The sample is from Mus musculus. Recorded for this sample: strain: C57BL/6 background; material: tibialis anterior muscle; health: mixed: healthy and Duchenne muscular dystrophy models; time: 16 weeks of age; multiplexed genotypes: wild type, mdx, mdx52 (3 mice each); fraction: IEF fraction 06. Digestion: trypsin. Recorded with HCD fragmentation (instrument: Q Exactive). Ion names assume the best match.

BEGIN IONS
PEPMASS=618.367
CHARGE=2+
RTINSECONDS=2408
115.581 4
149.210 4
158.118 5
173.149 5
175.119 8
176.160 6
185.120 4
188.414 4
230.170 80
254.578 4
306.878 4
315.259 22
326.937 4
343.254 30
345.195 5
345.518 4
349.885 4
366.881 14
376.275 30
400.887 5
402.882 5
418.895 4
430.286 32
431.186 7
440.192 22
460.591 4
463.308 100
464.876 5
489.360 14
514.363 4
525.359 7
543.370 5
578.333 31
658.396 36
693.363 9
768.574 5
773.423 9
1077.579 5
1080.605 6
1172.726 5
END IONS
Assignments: y1 376.275, y2 463.308, y3 578.333, y4 693.363, b2 430.286, b3 543.370, b4 658.396, b5 773.423, b3-H2O 525.359, cleaved tag 230.170
Leading candidate: [TMT6plex]-TVIDDSK[TMT6plex], probability 95%
Chemical formula: C48[13C]8H96N10[15N]2O18
Share of listed intensity explained: 60%
Cleavages seen: 5 of 6
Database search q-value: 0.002
Species: Mus musculus
Neutral mass: 1234.719 Da